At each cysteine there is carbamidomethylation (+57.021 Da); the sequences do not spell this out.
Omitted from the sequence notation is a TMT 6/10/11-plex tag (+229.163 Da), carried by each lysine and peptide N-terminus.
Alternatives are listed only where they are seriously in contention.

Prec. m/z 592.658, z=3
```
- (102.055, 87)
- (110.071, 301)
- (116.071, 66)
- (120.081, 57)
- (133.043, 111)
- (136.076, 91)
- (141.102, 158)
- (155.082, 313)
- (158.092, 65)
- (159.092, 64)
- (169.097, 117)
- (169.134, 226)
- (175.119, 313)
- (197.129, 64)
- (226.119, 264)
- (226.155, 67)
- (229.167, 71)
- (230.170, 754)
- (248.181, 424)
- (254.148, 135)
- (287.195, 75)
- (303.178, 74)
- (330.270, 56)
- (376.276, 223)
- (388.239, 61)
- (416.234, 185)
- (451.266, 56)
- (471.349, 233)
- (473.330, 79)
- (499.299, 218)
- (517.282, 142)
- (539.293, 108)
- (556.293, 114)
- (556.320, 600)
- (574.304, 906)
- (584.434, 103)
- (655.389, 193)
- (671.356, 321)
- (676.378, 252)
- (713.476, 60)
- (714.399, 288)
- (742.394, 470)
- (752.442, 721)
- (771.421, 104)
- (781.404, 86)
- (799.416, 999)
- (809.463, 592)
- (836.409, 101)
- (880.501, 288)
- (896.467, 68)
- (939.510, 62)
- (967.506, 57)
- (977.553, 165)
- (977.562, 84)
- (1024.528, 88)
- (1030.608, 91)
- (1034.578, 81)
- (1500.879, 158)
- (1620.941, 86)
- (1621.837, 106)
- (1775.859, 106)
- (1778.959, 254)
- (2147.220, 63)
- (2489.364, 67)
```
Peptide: GETGPAGPAGPVGPVGAR
Chance of being right: 99%
Competing matches: -
Modifications: only the fixed ones
Formula: C74[13C]4H127N22[15N]O24
Calculated monoisotopic mass: 1774.9529 Da
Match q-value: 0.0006
Source protein: Collagen alpha-1(I) chain (COL1A1, P02452)
Protein positions: 1067-1084
Species: Homo sapiens
Neutral mass: 1774.952 Da
Order not fixed by the main ion series: P14-V15, G16-A17
Fragment annotation:
- b7, 799.416
- b4, 574.304
- whole tag, 230.170
- y8, 752.442
- y6, 556.320
- y9, 809.463
- b6, 742.394
- b5, 671.356
- internal GP, 155.082
- y1, 175.119
- y10, 880.501
- a6, 714.399
- internal GPA, 226.119
- internal PV-CO, 169.134
- y5, 499.299
- y7, 655.389
- b2, 416.234
- y11, 977.553
- internal PA-CO, 141.102
- b3, 517.282
- internal GPV, 254.148
- internal PA, 169.097
- b4-H2O, 556.293
- y6-NH3, 539.293
- a7, 771.421
- b10, 1024.528
- imm. E, 102.055
- b7-H2O, 781.404
- y12, 1034.578
- b1, 287.195
- y3, 303.178
- b8, 896.467
- y1-NH3, 158.092
- internal PV, 197.129
- a9, 939.510
- a2, 388.239
- b9, 967.506

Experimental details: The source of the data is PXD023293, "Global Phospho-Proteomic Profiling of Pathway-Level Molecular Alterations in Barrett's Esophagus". The sample was taken from Homo sapiens. Sample details: material: esophageal biopsy; multiplexed: Barrett's esophagus, paired adjacent normal and non-Barrett's control biopsies. Digestion protease: trypsin. The instrument in this experiment was Q Exactive HF-X. These are deconvoluted peaks, so an ion of higher charge, the precursor included, can appear at its 1+ m/z.